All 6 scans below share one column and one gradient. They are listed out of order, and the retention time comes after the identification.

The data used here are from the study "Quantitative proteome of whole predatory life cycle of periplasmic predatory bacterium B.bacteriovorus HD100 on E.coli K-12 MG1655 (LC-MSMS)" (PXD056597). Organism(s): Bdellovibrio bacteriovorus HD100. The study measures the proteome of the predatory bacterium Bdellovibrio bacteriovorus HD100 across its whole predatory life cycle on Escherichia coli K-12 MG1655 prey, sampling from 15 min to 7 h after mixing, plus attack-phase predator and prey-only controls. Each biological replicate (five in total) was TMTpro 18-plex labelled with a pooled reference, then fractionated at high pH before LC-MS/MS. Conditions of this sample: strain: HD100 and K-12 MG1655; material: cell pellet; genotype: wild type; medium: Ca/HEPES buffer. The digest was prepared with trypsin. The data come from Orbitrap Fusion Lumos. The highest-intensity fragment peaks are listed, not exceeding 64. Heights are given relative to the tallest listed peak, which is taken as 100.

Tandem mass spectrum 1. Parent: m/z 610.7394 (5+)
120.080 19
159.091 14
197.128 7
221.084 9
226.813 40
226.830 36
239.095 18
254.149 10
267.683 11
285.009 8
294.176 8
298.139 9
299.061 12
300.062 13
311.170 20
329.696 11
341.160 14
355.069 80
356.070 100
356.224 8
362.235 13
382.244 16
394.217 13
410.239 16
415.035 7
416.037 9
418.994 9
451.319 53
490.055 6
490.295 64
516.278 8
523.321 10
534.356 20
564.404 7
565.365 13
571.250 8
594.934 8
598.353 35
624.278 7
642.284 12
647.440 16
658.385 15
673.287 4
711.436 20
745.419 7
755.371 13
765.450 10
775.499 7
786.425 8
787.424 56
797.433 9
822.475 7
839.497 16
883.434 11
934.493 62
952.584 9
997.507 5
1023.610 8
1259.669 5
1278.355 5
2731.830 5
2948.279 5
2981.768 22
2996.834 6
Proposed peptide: [+304.2071]-GQPAEFPVGGVIPGWTEALQLM[+15.9949]K[+304.2071]
Estimated confidence: confident, 99%
Close rivals: none close
Peak identities:
120.080 19 imm. F
159.091 14 imm. W
197.128 7 none
221.084 9 none
226.813 40 none
226.830 36 none
239.095 18 none
254.149 10 int(PVG)
267.683 11 none
285.009 8 none
294.176 8 none
298.139 9 int(PAE)
299.061 12 none
300.062 13 none
311.170 20 int(PVGG)
329.696 11 none
341.160 14 int(PGW)
355.069 80 none
356.070 100 none
356.224 8 y3++
362.235 13 b1+
382.244 16 none
394.217 13 none
410.239 16 int(PVGGV)
415.035 7 none
416.037 9 none
418.994 9 none
451.319 53 y1+
490.055 6 none
490.295 64 b2+
516.278 8 none
523.321 10 int(PVGGVI)
534.356 20 y2-CH4SO+
564.404 7 none
565.365 13 none
571.250 8 int(PGWTE)
594.934 8 none
598.353 35 y2+
624.278 7 none
642.284 12 int(PGWTEA)
647.440 16 y3-CH4SO+
658.385 15 b4+
673.287 4 none
711.436 20 y3+
745.419 7 none
755.371 13 none
765.450 10 none
775.499 7 y4-CH4SO+
786.425 8 none
787.424 56 b5+
797.433 9 y11++
822.475 7 y4-NH3+
839.497 16 y4+
883.434 11 none
934.493 62 b6+
952.584 9 y5+
997.507 5 none
1023.610 8 y6+
1259.669 5 none
1278.355 5 none
2731.830 5 none
2948.279 5 none
2981.768 22 none
2996.834 6 none
RT: 90.3 min

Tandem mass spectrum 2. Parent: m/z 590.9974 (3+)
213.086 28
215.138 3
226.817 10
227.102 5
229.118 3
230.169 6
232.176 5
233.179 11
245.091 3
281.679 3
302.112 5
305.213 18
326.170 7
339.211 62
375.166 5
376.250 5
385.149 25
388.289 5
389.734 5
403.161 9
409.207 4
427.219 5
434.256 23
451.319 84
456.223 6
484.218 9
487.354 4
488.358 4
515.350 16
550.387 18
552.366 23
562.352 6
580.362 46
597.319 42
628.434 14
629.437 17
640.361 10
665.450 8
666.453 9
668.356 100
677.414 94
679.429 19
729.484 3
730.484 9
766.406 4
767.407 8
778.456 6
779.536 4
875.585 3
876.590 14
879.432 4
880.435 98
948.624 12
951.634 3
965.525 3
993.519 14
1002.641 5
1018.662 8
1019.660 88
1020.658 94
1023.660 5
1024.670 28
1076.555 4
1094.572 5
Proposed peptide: [+304.2071]-EYAPDLTPEK[+304.2071]
Estimated confidence: confident, 99%
Close rivals: none close
Peak identities:
213.086 28 int(PD)
215.138 3 int(LT)
226.817 10 none
227.102 5 int(PE)
229.118 3 int(DL)
230.169 6 none
232.176 5 none
233.179 11 none
245.091 3 none
281.679 3 y2-H2O++
302.112 5 none
305.213 18 intact tag
326.170 7 int(PDL)
339.211 62 y3++
375.166 5 none
376.250 5 none
385.149 25 none
388.289 5 none
389.734 5 y4++
403.161 9 none
409.207 4 none
427.219 5 int(PDLT)
434.256 23 b1+
451.319 84 y1+
456.223 6 none
484.218 9 none
487.354 4 none
488.358 4 none
515.350 16 none
550.387 18 none
552.366 23 none
562.352 6 y2-H2O+
580.362 46 y2+
597.319 42 b2+
628.434 14 none
629.437 17 none
640.361 10 a3+
665.450 8 none
666.453 9 none
668.356 100 b3+
677.414 94 y3+
679.429 19 none
729.484 3 none
730.484 9 none
766.406 4 none
767.407 8 none
778.456 6 y4+
779.536 4 none
875.585 3 none
876.590 14 none
879.432 4 none
880.435 98 b5+
948.624 12 none
951.634 3 none
965.525 3 a6+
993.519 14 b6+
1002.641 5 none
1018.662 8 none
1019.660 88 none
1020.658 94 none
1023.660 5 none
1024.670 28 none
1076.555 4 b7-H2O+
1094.572 5 b7+
RT: 60.0 min

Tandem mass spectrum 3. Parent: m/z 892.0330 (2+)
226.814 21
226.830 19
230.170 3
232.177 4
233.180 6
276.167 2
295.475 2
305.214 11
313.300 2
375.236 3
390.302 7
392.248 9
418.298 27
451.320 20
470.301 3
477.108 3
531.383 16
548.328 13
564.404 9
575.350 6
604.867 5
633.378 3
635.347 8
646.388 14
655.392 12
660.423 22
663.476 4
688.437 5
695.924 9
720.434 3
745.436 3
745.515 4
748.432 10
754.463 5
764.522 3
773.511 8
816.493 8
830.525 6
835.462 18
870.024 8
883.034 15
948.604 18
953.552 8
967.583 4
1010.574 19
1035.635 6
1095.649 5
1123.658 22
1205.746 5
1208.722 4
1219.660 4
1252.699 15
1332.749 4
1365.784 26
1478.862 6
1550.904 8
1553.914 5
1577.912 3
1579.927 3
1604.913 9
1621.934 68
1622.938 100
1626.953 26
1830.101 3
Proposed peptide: [+304.2071]-SWGLSPSTVIK[+304.2071]
Estimated confidence: confident, 99%
Close rivals: none close
Peak identities:
226.814 21 none
226.830 19 none
230.170 3 none
232.177 4 none
233.180 6 none
276.167 2 none
295.475 2 none
305.214 11 intact tag
313.300 2 none
375.236 3 none
390.302 7 none
392.248 9 b1+
418.298 27 none
451.320 20 y1+
470.301 3 none
477.108 3 none
531.383 16 none
548.328 13 none
564.404 9 y2+
575.350 6 none
604.867 5 none
633.378 3 none
635.347 8 b3+
646.388 14 none
655.392 12 none
660.423 22 none
663.476 4 y3+
688.437 5 none
695.924 9 none
720.434 3 a4+
745.436 3 none
745.515 4 none
748.432 10 b4+
754.463 5 none
764.522 3 y4+
773.511 8 none
816.493 8 none
830.525 6 none
835.462 18 b5+
870.024 8 none
883.034 15 precursor-H2O++
948.604 18 y6+
953.552 8 none
967.583 4 none
1010.574 19 none
1035.635 6 y7+
1095.649 5 none
1123.658 22 none
1205.746 5 y9+
1208.722 4 none
1219.660 4 b9+
1252.699 15 none
1332.749 4 b10+
1365.784 26 none
1478.862 6 none
1550.904 8 none
1553.914 5 none
1577.912 3 none
1579.927 3 none
1604.913 9 none
1621.934 68 none
1622.938 100 none
1626.953 26 none
1830.101 3 none
Another precursor seems to contribute: [+304.2071]-LLELGHQITVVTR (2+), giving 276.167: y2+, 375.236: y3+, 531.383: b2+, 575.350: y5+, 660.423: b3+, 688.437: y6+, 773.511: b4+, 816.493: y7+, 830.525: b5+, 953.552: y8+, 1010.574: y9+, 1095.649: b7+, 1123.658: y10+, 1252.699: y11+, 1365.784: y12+
RT: 76.8 min

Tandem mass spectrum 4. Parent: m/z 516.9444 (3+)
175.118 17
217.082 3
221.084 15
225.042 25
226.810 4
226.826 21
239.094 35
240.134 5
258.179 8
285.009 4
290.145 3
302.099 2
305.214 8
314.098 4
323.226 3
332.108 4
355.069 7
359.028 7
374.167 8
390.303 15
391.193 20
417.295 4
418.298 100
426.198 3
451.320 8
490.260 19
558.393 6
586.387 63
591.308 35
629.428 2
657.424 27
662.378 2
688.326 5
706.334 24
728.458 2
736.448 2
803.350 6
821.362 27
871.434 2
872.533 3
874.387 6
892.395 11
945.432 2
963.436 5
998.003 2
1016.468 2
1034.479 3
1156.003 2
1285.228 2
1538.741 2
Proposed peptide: [+304.2071]-IPAAADDTVTDR
Estimated confidence: confident, 99%
Close rivals: none close
Peak identities:
175.118 17 y1+
217.082 3 int(DT)
221.084 15 none
225.042 25 none
226.810 4 none
226.826 21 none
239.094 35 none
240.134 5 int(PAA)
258.179 8 none
285.009 4 none
290.145 3 y2+
302.099 2 int(ADD)
305.214 8 intact tag
314.098 4 int(DDT-H2O)
323.226 3 none
332.108 4 int(DDT)
355.069 7 none
359.028 7 none
374.167 8 y3-NH3+
390.303 15 a1+
391.193 20 y3+
417.295 4 none
418.298 100 b1+
426.198 3 int(PAAAD)
451.320 8 none
490.260 19 y4+
558.393 6 a3+
586.387 63 b3+
591.308 35 y5+
629.428 2 a4+
657.424 27 b4+
662.378 2 none
688.326 5 y6-H2O+
706.334 24 y6+
728.458 2 b5+
736.448 2 none
803.350 6 y7-H2O+
821.362 27 y7+
871.434 2 none
872.533 3 none
874.387 6 y8-H2O+
892.395 11 y8+
945.432 2 y9-H2O+
963.436 5 y9+
998.003 2 none
1016.468 2 y10-H2O+
1034.479 3 y10+
1156.003 2 none
1285.228 2 none
1538.741 2 none
RT: 51.4 min

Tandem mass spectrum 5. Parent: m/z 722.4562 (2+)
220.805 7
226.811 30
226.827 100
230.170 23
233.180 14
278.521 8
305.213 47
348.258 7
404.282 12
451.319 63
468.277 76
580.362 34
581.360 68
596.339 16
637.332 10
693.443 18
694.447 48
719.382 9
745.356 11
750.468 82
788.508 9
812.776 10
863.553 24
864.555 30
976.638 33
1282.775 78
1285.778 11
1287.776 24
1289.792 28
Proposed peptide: [+304.2071]-YLIGLEK[+304.2071]
Estimated confidence: confident, 99%
Close rivals: none close
Peak identities:
220.805 7 none
226.811 30 none
226.827 100 none
230.170 23 none
233.180 14 none
278.521 8 none
305.213 47 intact tag
348.258 7 none
404.282 12 none
451.319 63 y1+
468.277 76 b1+
580.362 34 y2+
581.360 68 b2+
596.339 16 none
637.332 10 none
693.443 18 y3+
694.447 48 b3+
719.382 9 none
745.356 11 none
750.468 82 y4+
788.508 9 none
812.776 10 none
863.553 24 y5+
864.555 30 b5+
976.638 33 y6+
1282.775 78 none
1285.778 11 none
1287.776 24 none
1289.792 28 none
RT: 76.7 min

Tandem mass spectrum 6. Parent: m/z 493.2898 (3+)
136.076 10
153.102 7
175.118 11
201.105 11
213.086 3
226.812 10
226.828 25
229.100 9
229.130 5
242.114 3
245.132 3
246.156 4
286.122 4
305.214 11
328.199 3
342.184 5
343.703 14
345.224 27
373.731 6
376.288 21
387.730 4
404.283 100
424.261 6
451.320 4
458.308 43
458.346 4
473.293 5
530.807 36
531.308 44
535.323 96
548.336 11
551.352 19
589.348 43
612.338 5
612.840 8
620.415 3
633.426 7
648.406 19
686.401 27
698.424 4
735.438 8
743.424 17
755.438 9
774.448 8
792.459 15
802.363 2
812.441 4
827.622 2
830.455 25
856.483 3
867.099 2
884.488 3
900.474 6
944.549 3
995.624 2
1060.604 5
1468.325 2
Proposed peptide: [+304.2071]-VMLSGPMIVAR
Estimated confidence: confident, 99%
Close rivals: none close
Peak identities:
136.076 10 none
153.102 7 none
175.118 11 y1+
201.105 11 int(PM-CO)
213.086 3 none
226.812 10 none
226.828 25 none
229.100 9 int(PM)
229.130 5 y2-NH3+
242.114 3 int(SGP)
245.132 3 int(ML)
246.156 4 y2+
286.122 4 int(GPM)
305.214 11 intact tag
328.199 3 y3-NH3+
342.184 5 int(PMI)
343.703 14 y6++
345.224 27 y3+
373.731 6 none
376.288 21 a1+
387.730 4 none
404.283 100 b1+
424.261 6 none
451.320 4 none
458.308 43 y4+
458.346 4 none
473.293 5 none
530.807 36 none
531.308 44 none
535.323 96 b2+
548.336 11 none
551.352 19 none
589.348 43 y5+
612.338 5 none
612.840 8 none
620.415 3 a3+
633.426 7 none
648.406 19 b3+
686.401 27 y6+
698.424 4 none
735.438 8 b4+
743.424 17 y7+
755.438 9 none
774.448 8 b5-H2O+
792.459 15 b5+
802.363 2 none
812.441 4 y8-H2O+
827.622 2 none
830.455 25 y8+
856.483 3 none
867.099 2 none
884.488 3 none
900.474 6 none
944.549 3 none
995.624 2 none
1060.604 5 none
1468.325 2 none
RT: 77.0 min